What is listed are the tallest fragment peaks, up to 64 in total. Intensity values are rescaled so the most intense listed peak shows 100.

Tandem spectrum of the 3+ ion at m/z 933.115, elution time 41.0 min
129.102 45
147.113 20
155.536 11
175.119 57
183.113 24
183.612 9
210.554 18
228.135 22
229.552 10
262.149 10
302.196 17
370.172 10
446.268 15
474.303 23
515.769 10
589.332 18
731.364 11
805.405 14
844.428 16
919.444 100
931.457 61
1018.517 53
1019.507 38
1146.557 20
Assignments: 175.119 is y1+, 228.135 is b2+, 474.303 is y4+, 589.332 is y5+, 805.405 is y7+, 919.444 is y8+, 1018.517 is y9+
Best candidate: LNPSVTHNSNLDGSGSAQVNTDDVSLR (confidence 0.90)
Mods: none
Formula: C113H185N37O46
Matched intensity: 45%
Bonds covered: 7 of 26
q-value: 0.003
Taxon: Phaeodactylum tricornutum
Measured neutral mass: 2796.323 Da

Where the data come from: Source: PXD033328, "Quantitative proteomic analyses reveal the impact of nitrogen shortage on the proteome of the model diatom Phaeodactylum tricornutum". Sample species: Phaeodactylum tricornutum. The study provides a reference proteome of the model diatom Phaeodactylum tricornutum under nitrogen shortage. Cells were grown for 7 days in triplicate flasks in nitrogen-rich (10N10P) or nitrate-free (00N10P) artificial seawater medium, and proteomes were compared by label-free quantitative proteomics. Proteins were subjected to digestion with trypsin. MS2 spectra: HCD, acquired on Q Exactive HF.